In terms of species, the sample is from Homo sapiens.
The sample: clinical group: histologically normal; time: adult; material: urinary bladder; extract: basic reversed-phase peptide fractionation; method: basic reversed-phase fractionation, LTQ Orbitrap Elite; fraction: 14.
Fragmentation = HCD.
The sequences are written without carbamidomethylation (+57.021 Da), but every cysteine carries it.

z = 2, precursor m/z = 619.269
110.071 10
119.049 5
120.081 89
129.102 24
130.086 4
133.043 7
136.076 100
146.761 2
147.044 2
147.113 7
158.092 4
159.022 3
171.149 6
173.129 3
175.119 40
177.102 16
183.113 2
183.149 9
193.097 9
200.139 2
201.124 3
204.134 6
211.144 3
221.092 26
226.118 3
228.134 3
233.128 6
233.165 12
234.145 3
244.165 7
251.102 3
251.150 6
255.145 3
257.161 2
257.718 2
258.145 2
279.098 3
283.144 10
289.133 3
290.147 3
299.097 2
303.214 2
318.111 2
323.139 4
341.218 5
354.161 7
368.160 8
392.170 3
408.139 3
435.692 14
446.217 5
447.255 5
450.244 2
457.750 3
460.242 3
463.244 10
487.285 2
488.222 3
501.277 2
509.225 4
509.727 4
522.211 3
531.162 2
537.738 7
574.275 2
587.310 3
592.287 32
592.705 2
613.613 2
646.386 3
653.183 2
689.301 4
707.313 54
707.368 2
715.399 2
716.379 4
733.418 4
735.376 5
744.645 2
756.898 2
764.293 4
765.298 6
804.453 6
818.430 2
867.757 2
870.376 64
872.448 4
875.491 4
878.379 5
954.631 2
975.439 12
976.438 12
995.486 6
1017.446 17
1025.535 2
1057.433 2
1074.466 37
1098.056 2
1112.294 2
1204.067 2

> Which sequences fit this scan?
  YGFYDECKR | 0.99

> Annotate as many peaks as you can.
120.08 = imm. F, 133.04 = imm. C(cam), 136.08 = imm. Y, 158.09 = y1-NH3, 175.12 = y1, 193.10 = a2, 221.09 = b2, 251.10 = int(YD-CO), 279.10 = int(YD), 289.13 = int(CK), 303.21 = y2, 354.16 = y5++, 368.16 = b3, 408.14 = int(YDE), 435.69 = y6++, 446.22 = y3-NH3, 463.24 = y3, 509.23 = y7++, 509.73 = y7++ iso1, 537.74 = y8++, 574.28 = y4-H2O, 592.29 = y4, 689.30 = y5-H2O, 707.31 = y5, 870.38 = y6, 1017.45 = y7, 1057.43 = y8-NH3, 1074.47 = y8

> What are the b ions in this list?
b2 and b3.

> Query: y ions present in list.
y1, y2, y3, y4, y5, y6, y7 and y8.

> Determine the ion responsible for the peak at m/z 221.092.
The peak at m/z 221.092 belongs to b2, i.e. the first 2 residues (YG), charge 1+.

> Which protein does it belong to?
Serine/threonine-protein phosphatase PP1-alpha catalytic subunit (PPP1CA, P62136), residues 134 to 142 (not unique: other genes encoding it, 2).